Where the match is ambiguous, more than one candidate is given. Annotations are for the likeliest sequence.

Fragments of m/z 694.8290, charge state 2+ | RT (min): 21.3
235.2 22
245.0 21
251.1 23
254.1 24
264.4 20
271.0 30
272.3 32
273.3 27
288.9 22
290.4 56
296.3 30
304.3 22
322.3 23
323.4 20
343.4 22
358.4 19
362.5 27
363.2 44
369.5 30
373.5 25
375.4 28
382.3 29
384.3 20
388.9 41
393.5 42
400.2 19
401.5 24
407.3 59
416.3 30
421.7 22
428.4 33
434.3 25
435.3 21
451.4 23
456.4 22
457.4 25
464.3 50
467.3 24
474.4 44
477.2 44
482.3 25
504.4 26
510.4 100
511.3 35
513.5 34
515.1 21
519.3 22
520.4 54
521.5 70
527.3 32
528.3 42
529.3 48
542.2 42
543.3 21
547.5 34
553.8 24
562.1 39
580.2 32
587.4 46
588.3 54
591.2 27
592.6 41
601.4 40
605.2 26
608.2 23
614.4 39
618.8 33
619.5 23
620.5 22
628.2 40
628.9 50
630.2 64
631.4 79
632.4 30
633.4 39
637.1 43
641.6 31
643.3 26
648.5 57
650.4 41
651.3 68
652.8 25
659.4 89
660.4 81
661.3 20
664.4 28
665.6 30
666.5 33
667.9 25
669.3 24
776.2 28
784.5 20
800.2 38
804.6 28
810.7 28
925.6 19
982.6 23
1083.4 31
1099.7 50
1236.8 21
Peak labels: 272.3 y2-H2O | 290.4 y2 | 407.3 b3 | 464.3 b4 | 504.4 y4 | 619.5 y5 | 810.7 y7 | 925.6 y8 | 982.6 y9 | 1099.7 b10 | 1236.8 b11
Proposed sequence: DYQGDGK(+6.02)DVDHK(+6.02) 98%
Modifications: a heavy SILAC label on K7 and a heavy SILAC label on K12; Chemical formula: C45[13C]12H85N17O23; Bond coverage: 7 of 11; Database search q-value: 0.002; Protein match: Glycerol-3-phosphate dehydrogenase [NAD(+)] 2, mitochondrial (GPD2, P41911); Location: 254-265; Protein's organism: Saccharomyces cerevisiae; Precursor neutral mass: 1387.643 Da; Stretches of unproven order: D1-Q3, G6-K7, V9-D10

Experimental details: Sample origin: Saccharomyces cerevisiae. The study screens for substrates of the yeast ubiquitin ligase Hrt3 (F-box subunit of the SCF complex) by combining SILAC quantitative proteomics with Hrt3 overexpression and knockout. Light- and heavy-labelled cultures are mixed, and ubiquitin conjugates or total lysates are separated by SDS-PAGE into gel slices for LC-MS/MS. The sample: material: cells; medium: synthetic complete medium (SILAC light/heavy); time: early logarithmic phase. Proteolytic enzyme: trypsin. Spectra from LTQ Orbitrap Velos, fragmentation method CID. Fragment m/z values are accurate only to about 0.5.